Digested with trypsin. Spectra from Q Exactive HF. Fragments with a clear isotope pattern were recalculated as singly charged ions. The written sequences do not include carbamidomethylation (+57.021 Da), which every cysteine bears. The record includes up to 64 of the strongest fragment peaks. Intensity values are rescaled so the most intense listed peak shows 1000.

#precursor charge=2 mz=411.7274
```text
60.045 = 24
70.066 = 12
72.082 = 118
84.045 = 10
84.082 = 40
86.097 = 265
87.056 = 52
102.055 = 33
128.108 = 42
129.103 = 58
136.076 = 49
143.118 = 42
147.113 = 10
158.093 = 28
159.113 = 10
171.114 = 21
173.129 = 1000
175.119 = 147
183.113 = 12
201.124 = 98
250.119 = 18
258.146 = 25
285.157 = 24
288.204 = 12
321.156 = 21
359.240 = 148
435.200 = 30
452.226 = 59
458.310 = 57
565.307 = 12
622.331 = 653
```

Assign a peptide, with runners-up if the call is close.
SIGINYR
Conf.: 0.95

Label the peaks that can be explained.
173.129 a_2; 622.331 y_5; 86.097 imm L/I; 175.119 y_1; 201.124 b_2; 452.226 y_3; 87.056 imm N; 136.076 imm Y; 143.118 internal IG-CO; 435.200 y_3-NH3; 158.093 y_1-NH3; 258.146 b_3; 285.157 internal GIN; 60.045 a_1; 321.156 y_2-NH3; 171.114 internal IG; 565.307 y_4; 183.113 b_2-H2O

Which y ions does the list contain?
y1, y3, y4 and y5.

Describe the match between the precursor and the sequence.
Calculated m/z: 411.7271; error: +0.8 ppm.